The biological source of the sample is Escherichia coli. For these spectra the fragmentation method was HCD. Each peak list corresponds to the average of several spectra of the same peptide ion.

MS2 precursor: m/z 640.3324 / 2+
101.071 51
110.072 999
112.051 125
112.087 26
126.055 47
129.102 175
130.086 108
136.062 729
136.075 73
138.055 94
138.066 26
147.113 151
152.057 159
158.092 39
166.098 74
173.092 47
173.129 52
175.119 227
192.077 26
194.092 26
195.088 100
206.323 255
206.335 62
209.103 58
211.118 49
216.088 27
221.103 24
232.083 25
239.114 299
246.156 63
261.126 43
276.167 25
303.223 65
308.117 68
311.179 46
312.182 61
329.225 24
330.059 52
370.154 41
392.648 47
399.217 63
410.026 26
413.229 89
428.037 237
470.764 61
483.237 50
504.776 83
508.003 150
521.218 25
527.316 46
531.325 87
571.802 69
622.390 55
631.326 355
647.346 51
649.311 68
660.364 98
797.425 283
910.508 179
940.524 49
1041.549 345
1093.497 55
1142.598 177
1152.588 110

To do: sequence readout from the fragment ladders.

Precursor record: m/z 640.3324 | charge 2+ | neutral mass 1278.650 Da.

y series (read from the C-terminus; start 19.018, water plus a proton):
y1 175.119: +156.101 = R
y2 276.167: +101.048 = T
y4 531.325: +255.158 = a gap that fits R + V (order open)
y5 660.364: +129.039 = E
y6 797.425: +137.061 = H
y7 910.508: +113.083 = L/I
y8 1041.549: +131.041 = M
y9 1142.598: +101.049 = T
Step from the final y ion to the whole peptide (MH+): 137.06 = H

The b series goes from the N-terminus, and its starting value is a proton (1.007):
b2 239.114: +238.107 = a gap that fits H + T (order open)
b3 370.154: +131.040 = M
b4 483.237: +113.083 = L/I

Combined: HTMLHE[255.158]TR. These steps give only the mass of each gap. L stands for leucine or isoleucine, which have the same mass.

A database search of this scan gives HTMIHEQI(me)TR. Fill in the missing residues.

The gap of 255.158 is QI(me), calculated 255.158.
The peptide's calculated mass is 1278.650 Da.

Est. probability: 99%
Fragment matches: 110.072 -> immonium H | 631.326 -> prec-H2O 2+ | 1041.549 -> y8 | 239.114 -> b2 | 797.425 -> y6 | 175.119 -> y1 | 910.508 -> y7 | 1142.598 -> y9 | 660.364 -> y5 | 531.325 -> y4 | 571.802 -> y9 2+ | 399.217 -> y6 2+ | 101.071 -> immonium Q | 483.237 -> b4 | 211.118 -> a2 | 370.154 -> b3 | 158.092 -> y1-NH3 | 112.087 -> immonium R-NH3 | 276.167 -> y2 | 221.103 -> b2-H2O